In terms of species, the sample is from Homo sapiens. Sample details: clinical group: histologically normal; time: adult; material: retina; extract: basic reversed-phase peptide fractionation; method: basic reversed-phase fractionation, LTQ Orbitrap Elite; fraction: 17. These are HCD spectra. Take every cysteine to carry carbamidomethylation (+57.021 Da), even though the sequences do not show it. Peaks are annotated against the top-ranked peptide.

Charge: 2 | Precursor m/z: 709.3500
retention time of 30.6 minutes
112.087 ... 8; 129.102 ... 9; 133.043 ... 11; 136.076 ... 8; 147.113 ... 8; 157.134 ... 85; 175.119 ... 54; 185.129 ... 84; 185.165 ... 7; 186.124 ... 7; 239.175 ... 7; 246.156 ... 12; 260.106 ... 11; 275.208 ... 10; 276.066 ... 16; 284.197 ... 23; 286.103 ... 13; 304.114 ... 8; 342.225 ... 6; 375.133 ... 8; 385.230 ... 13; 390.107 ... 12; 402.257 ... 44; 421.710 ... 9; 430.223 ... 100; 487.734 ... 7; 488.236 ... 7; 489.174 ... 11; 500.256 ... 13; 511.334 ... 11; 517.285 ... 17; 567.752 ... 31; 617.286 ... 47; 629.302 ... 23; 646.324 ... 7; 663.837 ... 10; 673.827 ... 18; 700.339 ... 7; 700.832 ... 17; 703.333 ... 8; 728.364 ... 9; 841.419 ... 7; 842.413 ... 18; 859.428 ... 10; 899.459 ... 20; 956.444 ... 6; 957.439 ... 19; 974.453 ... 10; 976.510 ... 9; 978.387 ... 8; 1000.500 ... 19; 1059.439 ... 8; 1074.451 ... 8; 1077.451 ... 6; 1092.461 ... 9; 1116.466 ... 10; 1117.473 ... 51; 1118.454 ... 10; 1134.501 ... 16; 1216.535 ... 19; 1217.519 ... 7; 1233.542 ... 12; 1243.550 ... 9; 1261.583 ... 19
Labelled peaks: [(175.119, "y1 +R"), (402.257, "y3 +AR"), (517.285, "y4 +D"), (646.324, "y5 +E"), (859.428, "y7 +NV"), (430.223, "y7^2"), (974.453, "y8 +D"), (487.734, "y8^2"), (1134.501, "y9 +C"), (567.752, "y9^2"), (617.286, "y10^2 +V"), (673.827, "y11^2 +L"), (185.129, "b2 +AL"), (284.197, "b3 +V"), (385.230, "y3-NH3"), (500.256, "y4-NH3"), (629.302, "y5-NH3"), (728.364, "y6-NH3"), (841.419, "y7-H2O"), (842.413, "y7-NH3"), (421.710, "y7-NH3^2"), (956.444, "y8-H2O"), (957.439, "y8-NH3"), (1117.473, "y9-NH3"), (1216.535, "y10-NH3"), (157.134, "a2"), (700.339, "p-H2O^2"), (700.832, "p-NH3^2"), (260.106, "internal-VC"), (276.066, "internal-CD"), (375.133, "internal-VCD"), (390.107, "internal-CDN"), (489.174, "internal-VCDN"), (112.087, "Imm-R-NH3"), (133.043, "Imm-C(cam)"), (488.236, "y8^2 isotope")]
Possible identities:
  ALVCDNVEDARR: almost certain
Modified residues: only the fixed ones
Elemental formula: C56H96N20O21S
Precursor mass error: +5.3 ppm
Bond coverage: 9 of 11
From protein: Structural maintenance of chromosomes protein 1A (SMC1A, Q14683)
Neutral mass: 1416.685 Da
Order taken from the database: N6-V7, A10-R11